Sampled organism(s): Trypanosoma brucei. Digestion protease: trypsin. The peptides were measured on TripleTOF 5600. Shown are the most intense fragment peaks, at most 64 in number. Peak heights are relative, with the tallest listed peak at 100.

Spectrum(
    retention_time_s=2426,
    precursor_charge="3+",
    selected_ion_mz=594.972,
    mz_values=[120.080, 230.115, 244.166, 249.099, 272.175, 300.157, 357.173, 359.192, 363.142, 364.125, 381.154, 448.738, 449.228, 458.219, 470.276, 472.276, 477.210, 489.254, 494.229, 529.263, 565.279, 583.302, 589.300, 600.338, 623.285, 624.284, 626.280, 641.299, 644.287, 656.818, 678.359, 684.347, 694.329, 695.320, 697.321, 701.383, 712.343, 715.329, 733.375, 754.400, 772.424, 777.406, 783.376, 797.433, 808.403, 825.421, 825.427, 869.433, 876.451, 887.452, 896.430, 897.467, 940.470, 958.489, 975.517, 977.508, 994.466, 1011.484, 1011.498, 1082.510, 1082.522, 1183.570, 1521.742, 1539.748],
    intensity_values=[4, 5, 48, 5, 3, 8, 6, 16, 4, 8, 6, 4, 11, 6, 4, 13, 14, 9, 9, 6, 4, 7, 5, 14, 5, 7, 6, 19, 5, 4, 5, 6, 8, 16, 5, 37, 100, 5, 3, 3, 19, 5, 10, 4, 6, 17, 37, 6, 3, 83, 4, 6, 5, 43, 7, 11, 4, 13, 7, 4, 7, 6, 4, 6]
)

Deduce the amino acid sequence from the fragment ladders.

The neutral mass is 1781.894 Da for the 3+ precursor at m/z 594.972.

From the C-terminus, the y series, with water plus one proton (19.018) as its origin:
y2 244.166: +225.148 = possibly K + P (order not shown)
y3 359.192: +115.026 = D
y4 472.276: +113.084 = L/I
y5 600.338: +128.062 = Q
y6 701.383: +101.045 = T
y7 772.424: +71.041 = A
y8 887.452: +115.028 = D
y9 958.489: +71.037 = A
From the end of the y ladder to the whole peptide (MH+): 824.41 = an open gap

b ladder, starting at 1.007 for a proton, read from the N-terminus:
b ion 381.154: +380.147 = an open gap
b ion 494.229: +113.075 = L/I
b ion 641.299: +147.070 = F
b ion 712.343: +71.044 = A
b ion 825.427: +113.084 = L/I
b ion 1011.484: +186.057 = possibly A + D, or E + G (order not shown)
b ion 1082.522: +71.038 = A
b ion 1183.570: +101.048 = T
b ion 1539.748: +356.178 = an open gap
From the final b ion to the full peptide (MH+, water subtracted): 225.14 = possibly K + P (order not shown)

Partial sequence: {380.147}LFALADATQLD{225.148}. L stands for leucine or isoleucine, which have the same mass.

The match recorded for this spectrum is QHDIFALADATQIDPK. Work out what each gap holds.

380.147: QHD, 380.144 by calculation
225.148: PK, 225.148 by calculation
Total: 1781.895 Da calculated, 1781.894 Da from the precursor.

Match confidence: 99%
Peak assignments:
m/z 120.08: imm. F
m/z 230.12: int TQ
m/z 244.17: y2
m/z 249.10: b2-17
m/z 300.16: int LAD
m/z 357.17: int QID
m/z 359.19: y3
m/z 363.14: b3-18
m/z 364.13: b3-17
m/z 381.15: b3
m/z 448.74: b8^2+
m/z 458.22: int TQID
m/z 472.28: y4
m/z 477.21: b4-17
m/z 494.23: b4
m/z 583.30: y5-17
m/z 589.30: precursor-17^3+
m/z 600.34: y5
m/z 623.29: b5-18
m/z 624.28: b5-17
m/z 641.30: b5
m/z 684.35: y6-17
m/z 694.33: b6-18
m/z 695.32: b6-17
m/z 701.38: y6
m/z 712.34: b6
m/z 754.40: y7-18
m/z 772.42: y7
m/z 797.43: a7
m/z 808.40: b7-17
m/z 825.43: b7
m/z 869.43: y8-18
m/z 887.45: y8
m/z 940.47: y9-18
m/z 958.49: y9
m/z 994.47: b9-17
m/z 1011.48: b9
m/z 1082.52: b10
m/z 1183.57: b11
m/z 1521.74: b14-18
m/z 1539.75: b14